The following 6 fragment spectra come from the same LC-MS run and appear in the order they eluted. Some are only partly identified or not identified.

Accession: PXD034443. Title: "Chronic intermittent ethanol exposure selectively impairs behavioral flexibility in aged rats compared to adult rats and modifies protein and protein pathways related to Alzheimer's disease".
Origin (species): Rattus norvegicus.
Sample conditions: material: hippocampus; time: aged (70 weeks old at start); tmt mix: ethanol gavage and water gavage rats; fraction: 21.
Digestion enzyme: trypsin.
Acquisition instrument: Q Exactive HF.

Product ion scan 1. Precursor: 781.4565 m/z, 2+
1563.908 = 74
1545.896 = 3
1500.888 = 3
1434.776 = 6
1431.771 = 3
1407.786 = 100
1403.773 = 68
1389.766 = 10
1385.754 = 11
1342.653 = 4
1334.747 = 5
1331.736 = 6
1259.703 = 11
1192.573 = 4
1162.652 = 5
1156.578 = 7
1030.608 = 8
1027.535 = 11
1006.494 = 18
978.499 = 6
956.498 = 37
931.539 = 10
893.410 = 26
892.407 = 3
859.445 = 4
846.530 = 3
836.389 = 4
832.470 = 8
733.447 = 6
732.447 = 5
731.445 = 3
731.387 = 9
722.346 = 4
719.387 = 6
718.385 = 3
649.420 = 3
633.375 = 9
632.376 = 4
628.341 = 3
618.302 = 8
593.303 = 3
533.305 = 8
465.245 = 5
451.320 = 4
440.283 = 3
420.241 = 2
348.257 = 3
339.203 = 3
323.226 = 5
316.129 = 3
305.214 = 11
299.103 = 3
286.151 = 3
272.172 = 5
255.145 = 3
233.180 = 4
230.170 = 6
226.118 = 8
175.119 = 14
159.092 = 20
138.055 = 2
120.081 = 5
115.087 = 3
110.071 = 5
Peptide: (+304.21)-PMVVLGSSALQR
Certainty: moderate
Precursor neutral mass: 1560.898 Da
Peak annotations:
1563.908 = 74 = ?
1545.896 = 3 = ?
1500.888 = 3 = ?
1434.776 = 6 = ?
1431.771 = 3 = ?
1407.786 = 100 = ?
1403.773 = 68 = ?
1389.766 = 10 = ?
1385.754 = 11 = ?
1342.653 = 4 = ?
1334.747 = 5 = ?
1331.736 = 6 = ?
1259.703 = 11 = ?
1192.573 = 4 = ?
1162.652 = 5 = ?
1156.578 = 7 = ?
1030.608 = 8 = ?
1027.535 = 11 = ?
1006.494 = 18 = ?
978.499 = 6 = ?
956.498 = 37 = ?
931.539 = 10 = ?
893.410 = 26 = ?
892.407 = 3 = ?
859.445 = 4 = ?
846.530 = 3 = ?
836.389 = 4 = ?
832.470 = 8 = ?
733.447 = 6 = ?
732.447 = 5 = ?
731.445 = 3 = b4
731.387 = 9 = ?
722.346 = 4 = ?
719.387 = 6 = ?
718.385 = 3 = y7
649.420 = 3 = ?
633.375 = 9 = ?
632.376 = 4 = b3
628.341 = 3 = ?
618.302 = 8 = ?
593.303 = 3 = ?
533.305 = 8 = b2
465.245 = 5 = ?
451.320 = 4 = ?
440.283 = 3 = ?
420.241 = 2 = ?
348.257 = 3 = ?
339.203 = 3 = ?
323.226 = 5 = ?
316.129 = 3 = ?
305.214 = 11 = whole tag
299.103 = 3 = ?
286.151 = 3 = y2-17
272.172 = 5 = ?
255.145 = 3 = ?
233.180 = 4 = ?
230.170 = 6 = ?
226.118 = 8 = ?
175.119 = 14 = y1
159.092 = 20 = ?
138.055 = 2 = ?
120.081 = 5 = ?
115.087 = 3 = ?
110.071 = 5 = ?

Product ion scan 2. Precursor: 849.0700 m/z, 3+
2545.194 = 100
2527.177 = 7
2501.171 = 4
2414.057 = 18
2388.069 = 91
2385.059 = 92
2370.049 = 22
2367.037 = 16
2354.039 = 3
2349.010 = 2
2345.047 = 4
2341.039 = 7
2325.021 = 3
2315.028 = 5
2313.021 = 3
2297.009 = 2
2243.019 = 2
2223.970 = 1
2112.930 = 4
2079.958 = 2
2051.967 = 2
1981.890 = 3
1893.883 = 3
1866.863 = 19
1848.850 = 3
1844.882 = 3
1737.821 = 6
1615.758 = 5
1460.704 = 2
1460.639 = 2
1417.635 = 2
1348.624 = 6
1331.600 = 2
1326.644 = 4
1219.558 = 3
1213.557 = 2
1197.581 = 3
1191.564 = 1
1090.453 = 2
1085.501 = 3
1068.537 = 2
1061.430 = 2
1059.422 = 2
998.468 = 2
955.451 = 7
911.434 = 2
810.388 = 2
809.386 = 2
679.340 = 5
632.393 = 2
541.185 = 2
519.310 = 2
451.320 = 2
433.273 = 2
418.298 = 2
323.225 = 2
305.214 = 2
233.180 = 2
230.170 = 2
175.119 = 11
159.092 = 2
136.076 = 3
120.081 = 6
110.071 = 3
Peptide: (+304.21)-QMDEFIEIQSSTGTWYQR with a sodium ion in place of a proton (+21.982 Da) (unlocalised)
Certainty: high
Protein match: Synaptic vesicle glycoprotein 2B (Sv2b, Q63564); Taxon: Rattus norvegicus; Precursor neutral mass: 2544.188 Da
Peak annotations:
2545.194 = 100 = precursor
2527.177 = 7 = ?
2501.171 = 4 = ?
2414.057 = 18 = ?
2388.069 = 91 = ?
2385.059 = 92 = ?
2370.049 = 22 = ?
2367.037 = 16 = ?
2354.039 = 3 = b17-17
2349.010 = 2 = ?
2345.047 = 4 = ?
2341.039 = 7 = ?
2325.021 = 3 = ?
2315.028 = 5 = ?
2313.021 = 3 = ?
2297.009 = 2 = ?
2243.019 = 2 = b16
2223.970 = 1 = ?
2112.930 = 4 = y17
2079.958 = 2 = b15
2051.967 = 2 = a15
1981.890 = 3 = y16
1893.883 = 3 = b14
1866.863 = 19 = y15
1848.850 = 3 = y15-18
1844.882 = 3 = ?
1737.821 = 6 = y14
1615.758 = 5 = ?
1460.704 = 2 = b9
1460.639 = 2 = y12-17
1417.635 = 2 = ?
1348.624 = 6 = ?
1331.600 = 2 = ?
1326.644 = 4 = y11
1219.558 = 3 = b7
1213.557 = 2 = y10
1197.581 = 3 = ?
1191.564 = 1 = a7
1090.453 = 2 = ?
1085.501 = 3 = y9
1068.537 = 2 = b6
1061.430 = 2 = ?
1059.422 = 2 = ?
998.468 = 2 = y8
955.451 = 7 = b5
911.434 = 2 = y7
810.388 = 2 = y6
809.386 = 2 = ?
679.340 = 5 = b3
632.393 = 2 = ?
541.185 = 2 = ?
519.310 = 2 = ?
451.320 = 2 = ?
433.273 = 2 = b1
418.298 = 2 = ?
323.225 = 2 = ?
305.214 = 2 = whole tag
233.180 = 2 = ?
230.170 = 2 = ?
175.119 = 11 = y1
159.092 = 2 = W immonium
136.076 = 3 = Y immonium
120.081 = 6 = F immonium
110.071 = 3 = ?

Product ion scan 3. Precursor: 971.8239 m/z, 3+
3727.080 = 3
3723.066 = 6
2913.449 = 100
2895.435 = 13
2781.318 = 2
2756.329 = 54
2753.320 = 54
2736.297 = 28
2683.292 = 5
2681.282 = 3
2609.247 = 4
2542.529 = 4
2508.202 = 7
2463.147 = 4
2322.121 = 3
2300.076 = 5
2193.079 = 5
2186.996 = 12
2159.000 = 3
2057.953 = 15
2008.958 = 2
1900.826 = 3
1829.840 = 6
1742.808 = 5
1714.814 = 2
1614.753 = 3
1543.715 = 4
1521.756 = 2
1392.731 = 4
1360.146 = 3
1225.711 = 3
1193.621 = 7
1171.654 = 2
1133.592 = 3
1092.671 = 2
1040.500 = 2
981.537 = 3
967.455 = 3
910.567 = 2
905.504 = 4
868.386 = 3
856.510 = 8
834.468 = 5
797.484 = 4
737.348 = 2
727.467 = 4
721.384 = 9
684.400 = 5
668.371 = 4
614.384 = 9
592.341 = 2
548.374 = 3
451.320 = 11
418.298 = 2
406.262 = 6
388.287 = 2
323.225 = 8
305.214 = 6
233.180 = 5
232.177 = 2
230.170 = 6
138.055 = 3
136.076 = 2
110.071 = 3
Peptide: (+304.21)-TWELANNMQEAQSIDEIYK(+304.21) and a sodium ion in place of a proton (+21.982 Da), position not fixed by the fragments
Certainty: high
Protein match: COP9 signalosome complex subunit 5 (Cops5, F7EUU4); Taxon: Rattus norvegicus; Precursor neutral mass: 2912.450 Da
Peak annotations:
3727.080 = 3 = ?
3723.066 = 6 = ?
2913.449 = 100 = precursor
2895.435 = 13 = ?
2781.318 = 2 = ?
2756.329 = 54 = ?
2753.320 = 54 = ?
2736.297 = 28 = ?
2683.292 = 5 = ?
2681.282 = 3 = ?
2609.247 = 4 = ?
2542.529 = 4 = ?
2508.202 = 7 = y18
2463.147 = 4 = b18
2322.121 = 3 = y17
2300.076 = 5 = b17
2193.079 = 5 = y16
2186.996 = 12 = b16
2159.000 = 3 = a16
2057.953 = 15 = b15
2008.958 = 2 = y14
1900.826 = 3 = ?
1829.840 = 6 = b13
1742.808 = 5 = b12
1714.814 = 2 = a12
1614.753 = 3 = b11
1543.715 = 4 = b10
1521.756 = 2 = ?
1392.731 = 4 = ?
1360.146 = 3 = ?
1225.711 = 3 = ?
1193.621 = 7 = ?
1171.654 = 2 = y7
1133.592 = 3 = b7
1092.671 = 2 = ?
1040.500 = 2 = y15^2
981.537 = 3 = ?
967.455 = 3 = ?
910.567 = 2 = ?
905.504 = 4 = b5
868.386 = 3 = ?
856.510 = 8 = y4
834.468 = 5 = b4
797.484 = 4 = ?
737.348 = 2 = ?
727.467 = 4 = y3
721.384 = 9 = b3
684.400 = 5 = ?
668.371 = 4 = ?
614.384 = 9 = y2
592.341 = 2 = b2
548.374 = 3 = ?
451.320 = 11 = y1
418.298 = 2 = ?
406.262 = 6 = b1
388.287 = 2 = ?
323.225 = 8 = ?
305.214 = 6 = whole tag
233.180 = 5 = ?
232.177 = 2 = ?
230.170 = 6 = ?
138.055 = 3 = ?
136.076 = 2 = Y immonium
110.071 = 3 = ?

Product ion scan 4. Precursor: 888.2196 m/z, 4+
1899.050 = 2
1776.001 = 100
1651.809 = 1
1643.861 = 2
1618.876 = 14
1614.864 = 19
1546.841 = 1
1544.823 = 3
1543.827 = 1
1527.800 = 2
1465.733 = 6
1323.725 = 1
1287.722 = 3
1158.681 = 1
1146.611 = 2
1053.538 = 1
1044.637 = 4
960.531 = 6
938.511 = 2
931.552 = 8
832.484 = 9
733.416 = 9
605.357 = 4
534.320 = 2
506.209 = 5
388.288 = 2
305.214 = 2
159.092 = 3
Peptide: (+304.21)-TAGAQVVLNEQELQLWPSDLDK(+304.21)PSSSE
Certainty: very high
Theoretical neutral mass: 3548.8496 Da; Protein match: 2',3'-cyclic-nucleotide 3'-phosphodiesterase (Cnp, P13233); Taxon: Rattus norvegicus; Precursor neutral mass: 3548.849 Da; Order taken from the database: T1-G3, Q11-E12, L13-L15, P17-L20, P23-S24, S25-E27
Peak annotations:
1899.050 = 2 = b15
1776.001 = 100 = ?
1651.809 = 1 = y12
1643.861 = 2 = ?
1618.876 = 14 = ?
1614.864 = 19 = b24^2
1546.841 = 1 = ?
1544.823 = 3 = b12
1543.827 = 1 = ?
1527.800 = 2 = b12-17
1465.733 = 6 = y11
1323.725 = 1 = ?
1287.722 = 3 = b10
1158.681 = 1 = b9
1146.611 = 2 = ?
1053.538 = 1 = y7
1044.637 = 4 = b8
960.531 = 6 = internal PSDLDK(+304.21)
938.511 = 2 = y6
931.552 = 8 = b7
832.484 = 9 = b6
733.416 = 9 = b5
605.357 = 4 = b4
534.320 = 2 = b3
506.209 = 5 = y5
388.288 = 2 = ?
305.214 = 2 = whole tag
159.092 = 3 = W immonium

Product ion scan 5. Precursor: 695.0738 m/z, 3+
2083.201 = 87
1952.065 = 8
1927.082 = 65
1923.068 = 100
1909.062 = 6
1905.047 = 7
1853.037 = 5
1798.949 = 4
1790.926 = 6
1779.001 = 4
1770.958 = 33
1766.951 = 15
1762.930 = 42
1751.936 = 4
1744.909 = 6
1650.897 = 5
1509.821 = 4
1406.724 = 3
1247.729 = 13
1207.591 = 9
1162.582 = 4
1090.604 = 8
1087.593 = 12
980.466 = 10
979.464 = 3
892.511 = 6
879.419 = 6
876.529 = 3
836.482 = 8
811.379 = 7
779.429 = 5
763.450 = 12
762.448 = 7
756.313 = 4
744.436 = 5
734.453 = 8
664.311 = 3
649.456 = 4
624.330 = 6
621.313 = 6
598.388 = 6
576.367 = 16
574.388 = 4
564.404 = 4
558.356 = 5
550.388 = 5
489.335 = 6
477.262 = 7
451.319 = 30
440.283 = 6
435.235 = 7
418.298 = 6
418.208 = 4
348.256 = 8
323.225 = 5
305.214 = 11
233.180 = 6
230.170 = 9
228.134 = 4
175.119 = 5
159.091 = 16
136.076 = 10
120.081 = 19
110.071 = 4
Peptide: no reliable match
Precursor neutral mass: 2082.200 Da

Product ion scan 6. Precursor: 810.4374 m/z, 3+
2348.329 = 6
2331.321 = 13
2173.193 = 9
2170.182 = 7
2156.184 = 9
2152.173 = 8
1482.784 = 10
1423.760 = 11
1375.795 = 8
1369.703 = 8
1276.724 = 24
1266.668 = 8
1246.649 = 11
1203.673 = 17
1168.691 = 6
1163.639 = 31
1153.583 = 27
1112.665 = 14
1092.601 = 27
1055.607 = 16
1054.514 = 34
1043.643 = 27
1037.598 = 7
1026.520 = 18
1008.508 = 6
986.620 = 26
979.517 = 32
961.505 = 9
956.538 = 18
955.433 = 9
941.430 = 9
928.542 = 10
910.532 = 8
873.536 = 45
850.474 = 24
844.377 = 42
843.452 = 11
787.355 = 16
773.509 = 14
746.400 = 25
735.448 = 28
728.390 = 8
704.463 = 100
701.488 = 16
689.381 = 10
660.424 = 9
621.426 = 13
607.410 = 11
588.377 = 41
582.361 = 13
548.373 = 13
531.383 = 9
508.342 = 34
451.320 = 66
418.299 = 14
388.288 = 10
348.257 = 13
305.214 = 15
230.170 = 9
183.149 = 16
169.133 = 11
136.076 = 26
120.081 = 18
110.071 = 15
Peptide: (+304.21)-S(+79.97)SLDGPIVLAIEDFHK(+304.21)
Certainty: low
Other possibilities: (+304.21)-SS(+79.97)LDGPIVLAIEDFHK(+304.21) [low]
Protein match: Cytoplasmic FMR1-interacting protein (Cyfip2, A0A0G2JT63); Taxon: Rattus norvegicus; Precursor neutral mass: 2428.290 Da
Peak annotations (best match):
2348.329 = 6 = ?
2331.321 = 13 = ?
2173.193 = 9 = ?
2170.182 = 7 = ?
2156.184 = 9 = ?
2152.173 = 8 = ?
1482.784 = 10 = ?
1423.760 = 11 = ?
1375.795 = 8 = y9
1369.703 = 8 = ?
1276.724 = 24 = y8
1266.668 = 8 = b9
1246.649 = 11 = ?
1203.673 = 17 = ?
1168.691 = 6 = b9-98
1163.639 = 31 = y7
1153.583 = 27 = b8
1112.665 = 14 = ?
1092.601 = 27 = y6
1055.607 = 16 = b8-98
1054.514 = 34 = b7
1043.643 = 27 = ?
1037.598 = 7 = ?
1026.520 = 18 = a7
1008.508 = 6 = ?
986.620 = 26 = ?
979.517 = 32 = y5
961.505 = 9 = y5-18
956.538 = 18 = b7-98
955.433 = 9 = ?
941.430 = 9 = b6
928.542 = 10 = ?
910.532 = 8 = ?
873.536 = 45 = ?
850.474 = 24 = y4
844.377 = 42 = b5
843.452 = 11 = b6-98
787.355 = 16 = b4
773.509 = 14 = ?
746.400 = 25 = b5-98
735.448 = 28 = y3
728.390 = 8 = ?
704.463 = 100 = ?
701.488 = 16 = ?
689.381 = 10 = b4-98
660.424 = 9 = ?
621.426 = 13 = ?
607.410 = 11 = ?
588.377 = 41 = y2
582.361 = 13 = ?
548.373 = 13 = ?
531.383 = 9 = ?
508.342 = 34 = ?
451.320 = 66 = y1
418.299 = 14 = ?
388.288 = 10 = ?
348.257 = 13 = ?
305.214 = 15 = whole tag
230.170 = 9 = ?
183.149 = 16 = ?
169.133 = 11 = ?
136.076 = 26 = ?
120.081 = 18 = F immonium
110.071 = 15 = H immonium